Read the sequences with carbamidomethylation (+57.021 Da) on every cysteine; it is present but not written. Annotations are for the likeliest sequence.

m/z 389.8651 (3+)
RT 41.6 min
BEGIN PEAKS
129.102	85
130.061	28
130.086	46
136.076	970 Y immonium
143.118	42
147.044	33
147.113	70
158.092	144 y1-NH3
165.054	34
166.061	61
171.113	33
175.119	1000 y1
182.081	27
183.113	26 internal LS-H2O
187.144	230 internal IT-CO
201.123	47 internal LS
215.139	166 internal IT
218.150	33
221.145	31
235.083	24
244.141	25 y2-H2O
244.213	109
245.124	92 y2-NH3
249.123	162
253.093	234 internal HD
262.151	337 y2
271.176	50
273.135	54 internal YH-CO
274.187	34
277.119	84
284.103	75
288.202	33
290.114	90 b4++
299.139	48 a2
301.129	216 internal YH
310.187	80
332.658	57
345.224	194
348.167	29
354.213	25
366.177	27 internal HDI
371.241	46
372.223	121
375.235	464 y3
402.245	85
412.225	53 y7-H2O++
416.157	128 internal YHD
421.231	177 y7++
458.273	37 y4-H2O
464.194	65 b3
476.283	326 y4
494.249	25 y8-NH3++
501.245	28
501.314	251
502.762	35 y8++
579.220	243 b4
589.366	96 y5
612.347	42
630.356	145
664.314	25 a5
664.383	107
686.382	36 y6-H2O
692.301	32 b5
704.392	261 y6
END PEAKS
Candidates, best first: {"YYHDITLSR": "99%"}
Formula: C53H78N14O16
Theoretical neutral mass: 1166.5720 Da
Error: +1.2 ppm
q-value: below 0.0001
Protein's organism: Entamoeba histolytica
Precursor neutral mass: 1166.573 Da
Stretches of unproven order: none

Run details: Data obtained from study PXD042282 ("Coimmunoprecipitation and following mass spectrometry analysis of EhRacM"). The biological material was derived from Entamoeba histolytica HM-1:IMSS. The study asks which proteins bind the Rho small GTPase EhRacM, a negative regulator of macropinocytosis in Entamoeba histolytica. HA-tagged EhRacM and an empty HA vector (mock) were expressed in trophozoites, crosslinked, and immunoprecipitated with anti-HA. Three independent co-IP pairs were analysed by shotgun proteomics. Sample conditions: strain: HM-1:IMSS; material: trophozoites; genotype: empty vector (pEhEx-HA mock); treatment: DSP crosslinking; medium: BIS medium; extract: anti-HA co-immunoprecipitation eluate. Peptides were generated by digestion with trypsin. Tandem mass spectra were obtained on Orbitrap Fusion Lumos.